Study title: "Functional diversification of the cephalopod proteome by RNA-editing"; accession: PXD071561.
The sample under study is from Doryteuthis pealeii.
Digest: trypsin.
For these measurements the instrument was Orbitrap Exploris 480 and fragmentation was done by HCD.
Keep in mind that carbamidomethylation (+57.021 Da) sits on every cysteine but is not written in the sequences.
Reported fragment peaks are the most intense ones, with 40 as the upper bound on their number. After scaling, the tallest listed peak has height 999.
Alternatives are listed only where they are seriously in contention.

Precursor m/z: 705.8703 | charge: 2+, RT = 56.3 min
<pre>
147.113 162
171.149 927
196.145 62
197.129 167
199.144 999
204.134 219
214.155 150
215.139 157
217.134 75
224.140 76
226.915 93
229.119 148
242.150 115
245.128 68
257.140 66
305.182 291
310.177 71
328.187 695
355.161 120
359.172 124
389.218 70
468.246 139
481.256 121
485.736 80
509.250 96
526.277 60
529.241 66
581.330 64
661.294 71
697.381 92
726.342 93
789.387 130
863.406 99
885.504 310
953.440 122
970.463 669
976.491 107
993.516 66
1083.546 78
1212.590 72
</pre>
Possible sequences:
1) VVEIPFNSTNKY	medium, 75%
2) none of these	very low, 25%
Neutral mass: 1409.726 Da
Fragment matches: 171.149 is a2, 199.144 is b2, 217.134 is int(PF-CO), 229.119 is int(VE), 245.128 is int(PF), 310.177 is y2, 328.187 is b3, 355.161 is y6-NH3++, 359.172 is int(PFN), 485.736 is y8++, 661.294 is int(PFNSTN), 726.342 is y6, 953.440 is y8-NH3, 970.463 is y8, 1083.546 is y9, 1212.590 is y10